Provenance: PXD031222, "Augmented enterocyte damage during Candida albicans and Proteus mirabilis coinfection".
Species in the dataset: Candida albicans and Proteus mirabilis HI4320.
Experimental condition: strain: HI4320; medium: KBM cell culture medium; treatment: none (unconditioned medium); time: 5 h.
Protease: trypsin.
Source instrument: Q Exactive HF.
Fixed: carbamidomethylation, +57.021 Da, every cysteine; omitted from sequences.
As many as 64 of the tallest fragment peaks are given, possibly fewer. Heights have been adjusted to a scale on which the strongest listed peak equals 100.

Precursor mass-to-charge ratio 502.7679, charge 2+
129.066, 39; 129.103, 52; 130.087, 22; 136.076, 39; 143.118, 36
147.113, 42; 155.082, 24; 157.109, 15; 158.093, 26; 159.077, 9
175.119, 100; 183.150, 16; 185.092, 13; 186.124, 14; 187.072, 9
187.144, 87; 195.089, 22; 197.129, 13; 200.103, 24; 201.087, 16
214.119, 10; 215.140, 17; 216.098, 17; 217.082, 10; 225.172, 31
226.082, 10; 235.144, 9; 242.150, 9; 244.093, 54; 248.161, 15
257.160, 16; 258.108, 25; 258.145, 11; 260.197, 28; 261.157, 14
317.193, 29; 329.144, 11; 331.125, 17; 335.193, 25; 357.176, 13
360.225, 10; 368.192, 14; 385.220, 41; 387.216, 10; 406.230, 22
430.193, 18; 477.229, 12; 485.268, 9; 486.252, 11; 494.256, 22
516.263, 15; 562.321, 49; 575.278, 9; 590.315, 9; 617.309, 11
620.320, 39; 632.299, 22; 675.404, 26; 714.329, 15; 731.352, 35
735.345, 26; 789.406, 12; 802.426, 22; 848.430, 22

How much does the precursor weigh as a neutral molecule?
1003.521 Da; that is (m/z − 1.00728) times 2.

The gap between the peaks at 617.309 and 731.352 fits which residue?
It works out to 114.043, which fits asparagine (N) (residue mass 114.043).

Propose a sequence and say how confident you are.
RIDMTNVR
Match probability: 0.99

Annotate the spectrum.
175.119 y1 +R; 620.320 y5; 735.345 y6 +D; 848.430 y7 +I; 385.220 b3 +RID; 516.263 b4 +M; 617.309 b5 +T; 731.352 b6 +N; 157.109 y1-H2O; 158.093 y1-NH3; 257.160 y2-NH3; 368.192 b3-NH3; 714.329 b6-NH3; 357.176 b6-H2O++; 494.256 prec-NH3++

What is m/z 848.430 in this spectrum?
The signal at m/z 848.430 is annotated y7: the last 7 residues (IDMTNVR), charge 1+.

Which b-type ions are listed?
b3, b4, b5 and b6.